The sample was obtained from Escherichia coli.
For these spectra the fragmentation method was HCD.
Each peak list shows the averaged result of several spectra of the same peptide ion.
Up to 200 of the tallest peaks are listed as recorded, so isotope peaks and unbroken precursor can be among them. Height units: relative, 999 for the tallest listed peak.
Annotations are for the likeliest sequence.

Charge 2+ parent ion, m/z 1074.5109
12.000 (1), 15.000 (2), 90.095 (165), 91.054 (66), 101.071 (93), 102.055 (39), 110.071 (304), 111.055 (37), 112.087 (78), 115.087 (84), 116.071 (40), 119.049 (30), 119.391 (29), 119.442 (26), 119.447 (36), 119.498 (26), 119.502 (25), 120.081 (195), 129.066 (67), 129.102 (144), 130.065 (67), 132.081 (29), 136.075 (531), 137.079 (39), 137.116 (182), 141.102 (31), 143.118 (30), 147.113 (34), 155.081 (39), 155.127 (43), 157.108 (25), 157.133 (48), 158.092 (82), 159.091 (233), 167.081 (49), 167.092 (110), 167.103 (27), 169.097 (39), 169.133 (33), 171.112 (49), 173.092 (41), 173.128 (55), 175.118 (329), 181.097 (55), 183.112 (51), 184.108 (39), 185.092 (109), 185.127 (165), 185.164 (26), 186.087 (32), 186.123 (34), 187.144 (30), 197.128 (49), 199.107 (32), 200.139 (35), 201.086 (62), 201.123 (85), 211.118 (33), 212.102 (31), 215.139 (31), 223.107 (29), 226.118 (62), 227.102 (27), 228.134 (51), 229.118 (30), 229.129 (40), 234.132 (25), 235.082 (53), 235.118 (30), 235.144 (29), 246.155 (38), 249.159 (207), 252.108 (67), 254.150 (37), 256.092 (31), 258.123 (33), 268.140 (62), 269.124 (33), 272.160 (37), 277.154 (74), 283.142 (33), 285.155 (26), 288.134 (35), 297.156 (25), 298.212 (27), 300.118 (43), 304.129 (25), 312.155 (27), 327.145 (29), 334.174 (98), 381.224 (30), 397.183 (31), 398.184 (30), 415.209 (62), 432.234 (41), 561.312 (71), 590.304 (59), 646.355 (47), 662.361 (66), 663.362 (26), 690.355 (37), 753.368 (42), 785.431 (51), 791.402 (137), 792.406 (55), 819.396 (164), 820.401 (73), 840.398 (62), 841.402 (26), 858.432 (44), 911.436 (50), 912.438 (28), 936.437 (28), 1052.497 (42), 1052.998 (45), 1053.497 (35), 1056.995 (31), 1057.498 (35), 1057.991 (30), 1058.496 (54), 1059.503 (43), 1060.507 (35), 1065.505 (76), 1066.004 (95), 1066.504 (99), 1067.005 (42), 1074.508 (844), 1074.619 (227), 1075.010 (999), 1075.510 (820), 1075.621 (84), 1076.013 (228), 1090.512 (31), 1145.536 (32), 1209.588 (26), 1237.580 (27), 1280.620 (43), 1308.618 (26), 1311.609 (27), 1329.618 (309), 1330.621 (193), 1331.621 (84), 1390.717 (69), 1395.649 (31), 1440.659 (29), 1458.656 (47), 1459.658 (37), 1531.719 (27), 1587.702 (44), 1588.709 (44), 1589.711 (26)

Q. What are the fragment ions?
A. 175.118 = y1, 246.155 = y2, 432.234 = y3, 590.304 = y5, 753.368 = y6, 840.398 = y7, 911.436 = y8, 1058.496 = y9, 1145.536 = y10, 1329.618 = y12, 1458.656 = y13, 1587.702 = y14, 936.437 = y17++, 277.154 = b2, 334.174 = b3, 561.312 = b5, 690.355 = b6, 819.396 = b7, 1090.512 = b10, 1237.580 = b11, 1308.618 = b12, 1395.649 = b13, 157.108 = y1-H2O, 158.092 = y1-NH3, 229.129 = y2-NH3, 415.209 = y3-NH3, 1311.609 = y12-H2O, 1440.659 = y13-H2O, 249.159 = a2, 662.361 = a6, 791.402 = a7, 1209.588 = a11, 1280.620 = a12, 1065.505 = precursor-H2O++, 1074.508 = precursor++, 101.071 = int(GA-CO), 129.066 = int(GA), 143.118 = int(LG-CO), 167.081 = int(PS-H2O), 171.112 = int(LG), 185.092 = int(PS), 199.107 = int(EP-CO), 227.102 = int(EP), 258.123 = int(WA), 288.134 = int(TW), 102.055 = E immonium, 112.087 = R-NH3 immonium, 120.081 = F immonium, 136.075 = Y immonium, 159.091 = W immonium, 137.079 = Y immonium M+1, 663.362 = a6 M+1, 792.406 = a7 M+1, 820.401 = b7 M+1, 841.402 = y7 M+1, 912.438 = y8 M+1, 1059.503 = y9 M+1, 1060.507 = y9 M+2, 1066.004 = precursor-H2O++ M+1, 1066.504 = precursor-H2O++ M+2, 1067.005 = precursor-H2O++ M+3, 1075.010 = precursor++ M+1, 1075.510 = precursor++ M+2, 1076.013 = precursor++ M+3, 1330.621 = y12 M+1, 1331.621 = y12 M+2, 1459.658 = y13 M+1, 1588.709 = y14 M+1, 1589.711 = y14 M+2

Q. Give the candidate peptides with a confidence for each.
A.
1) YLGAREEPSSFASYGTWAR	99%

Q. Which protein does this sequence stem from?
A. Lipoprotein NlpE (nlpE, P40710), residues 75 to 93.

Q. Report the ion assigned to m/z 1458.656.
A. That's y13 at m/z 1458.656, in other words the last 13 residues (EPSSFASYGTWAR), charge 1+.

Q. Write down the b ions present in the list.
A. b2, b3, b5, b6, b7, b10, b11, b12 and b13.

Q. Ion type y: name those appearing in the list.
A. y1, y2, y3, y5, y6, y7, y8, y9, y10, y12, y13, y14 and y17.